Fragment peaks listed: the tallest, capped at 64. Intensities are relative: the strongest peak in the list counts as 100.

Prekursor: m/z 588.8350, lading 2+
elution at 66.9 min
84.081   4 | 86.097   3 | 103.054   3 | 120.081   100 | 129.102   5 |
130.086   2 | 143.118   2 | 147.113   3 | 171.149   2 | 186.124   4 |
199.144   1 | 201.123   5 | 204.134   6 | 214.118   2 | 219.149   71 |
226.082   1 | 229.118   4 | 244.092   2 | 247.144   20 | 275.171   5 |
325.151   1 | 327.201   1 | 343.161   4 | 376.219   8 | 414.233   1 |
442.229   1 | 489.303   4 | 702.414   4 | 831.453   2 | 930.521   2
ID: FVVENVLTAGK
Assignment confidence: 99%
Chemical formula: C54H89N13O16
Theoretical neutral mass: 1175.6550 Da
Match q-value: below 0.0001
Source protein: Uncharacterized protein (BG04_5417, A0A0B6AJ48)
Species: Priestia megaterium
Measured neutral mass: 1175.655 Da
Order not fixed by the main ion series: F1-V2, N5-V6
Annotation: 147.113 (y1) | 204.134 (y2) | 275.171 (y3) | 376.219 (y4) | 489.303 (y5) | 702.414 (y7) | 831.453 (y8) | 930.521 (y9) | 247.144 (b2) | 129.102 (y1-H2O) | 130.086 (y1-NH3) | 186.124 (y2-H2O) | 219.149 (a2) | 171.149 (int. VV-CO) | 199.144 (int. VV) | 201.123 (int. VE-CO) | 214.118 (int. NV) | 226.082 (int. EN-H2O) | 229.118 (int. VE) | 244.092 (int. EN) | 325.151 (int. VEN-H2O) | 327.201 (int. NVL) | 343.161 (int. VEN) | 442.229 (int. VVEN) | 84.081 (immonium K-NH3) | 86.097 (immonium L/I) | 120.081 (immonium F)

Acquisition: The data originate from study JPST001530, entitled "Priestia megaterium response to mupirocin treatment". Derived from Priestia megaterium NBRC 15308 = ATCC 14581. The sample: strain: NBRC 15308 (ATCC 14581). Proteins were cut into peptides with trypsin. Instrument of acquisition: Q Exactive.